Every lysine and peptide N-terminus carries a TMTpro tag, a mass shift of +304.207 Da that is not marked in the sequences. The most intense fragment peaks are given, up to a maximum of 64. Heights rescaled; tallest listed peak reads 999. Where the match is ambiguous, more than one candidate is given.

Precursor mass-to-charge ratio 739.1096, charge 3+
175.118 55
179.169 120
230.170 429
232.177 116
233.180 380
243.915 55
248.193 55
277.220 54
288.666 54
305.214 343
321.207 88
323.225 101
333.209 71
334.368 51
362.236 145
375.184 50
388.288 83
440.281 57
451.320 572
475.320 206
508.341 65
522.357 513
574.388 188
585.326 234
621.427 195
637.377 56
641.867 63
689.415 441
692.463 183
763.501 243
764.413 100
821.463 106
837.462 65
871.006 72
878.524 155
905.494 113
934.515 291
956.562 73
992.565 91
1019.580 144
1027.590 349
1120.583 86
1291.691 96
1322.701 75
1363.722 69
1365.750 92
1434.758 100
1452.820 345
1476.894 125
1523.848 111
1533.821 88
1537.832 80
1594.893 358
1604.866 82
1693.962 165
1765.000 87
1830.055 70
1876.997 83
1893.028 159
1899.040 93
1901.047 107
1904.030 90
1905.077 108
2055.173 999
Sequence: GLVDSEKDAAVAK
ID confidence: confident, 99%
Competing matches: none found
Formula: C79[13C]21H170N18[15N]6O30
Calculated monoisotopic mass: 2214.3041 Da
Error: +1.3 ppm
Intensity explained: 44%
Bonds covered: 11 of 12
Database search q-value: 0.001
Source protein: Calsequestrin-1 (Casq1, O09165)
Organism: Mus musculus
Peak annotations:
175.118 55 n/a
179.169 120 n/a
230.170 429 n/a
232.177 116 n/a
233.180 380 n/a
243.915 55 n/a
248.193 55 n/a
277.220 54 n/a
288.666 54 n/a
305.214 343 cleaved tag
321.207 88 n/a
323.225 101 n/a
333.209 71 n/a
334.368 51 n/a
362.236 145 b1
375.184 50 n/a
388.288 83 n/a
440.281 57 n/a
451.320 572 y1
475.320 206 b2
508.341 65 n/a
522.357 513 y2
574.388 188 b3
585.326 234 n/a
621.427 195 y3
637.377 56 n/a
641.867 63 n/a
689.415 441 b4
692.463 183 y4
763.501 243 y5
764.413 100 internal-DSEK
821.463 106 y10^2+
837.462 65 n/a
871.006 72 y11^2+
878.524 155 y6
905.494 113 b6
934.515 291 n/a
956.562 73 n/a
992.565 91 n/a
1019.580 144 n/a
1027.590 349 n/a
1120.583 86 n/a
1291.691 96 n/a
1322.701 75 n/a
1363.722 69 n/a
1365.750 92 n/a
1434.758 100 n/a
1452.820 345 b8
1476.894 125 n/a
1523.848 111 b9
1533.821 88 n/a
1537.832 80 n/a
1594.893 358 b10
1604.866 82 n/a
1693.962 165 b11
1765.000 87 b12
1830.055 70 n/a
1876.997 83 n/a
1893.028 159 n/a
1899.040 93 n/a
1901.047 107 n/a
1904.030 90 n/a
1905.077 108 n/a
2055.173 999 n/a

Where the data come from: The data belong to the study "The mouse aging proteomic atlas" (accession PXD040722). The sample analysed here came from Mus musculus. Sample details: strain: C57BL/6J; genotype: wild type; mixed in run: ages 6, 15, 24 and 30 months. The peptides result from digestion with trypsin. Source instrument: Orbitrap Fusion Lumos.